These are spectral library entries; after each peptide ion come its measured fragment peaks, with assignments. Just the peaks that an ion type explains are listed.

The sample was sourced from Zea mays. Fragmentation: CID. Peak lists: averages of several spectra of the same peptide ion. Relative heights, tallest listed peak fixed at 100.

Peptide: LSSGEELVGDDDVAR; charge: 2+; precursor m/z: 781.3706
747.32 / 100% <y7>
846.38 / 55% <y8>
716.33 / 25% <b7>
603.25 / 23% <b6>
959.47 / 22% <y9>
815.40 / 21% <b8>
1088.51 / 16% <y10>
690.29 / 13% <y6>
681.30 / 11% <y13++>
575.27 / 11% <y5>
772.36 / 10% <p-H2O++>
474.21 / 10% <b5>
688.34 / 9% <a7>
585.24 / 8% <b6-H2O>
698.32 / 8% <b7-H2O>
725.32 / 7% <y14++ isotope>
724.82 / 7% <y14++>
797.39 / 6% <b8-H2O>
403.14 / 5% <int. SGEE>
787.41 / 5% <a8>
361.13 / 5% <int. SSGE>
1274.57 / 4% <y12>
460.24 / 4% <y4>
456.20 / 4% <b5-H2O>
1361.60 / 4% <y13>
Conf.: 0.99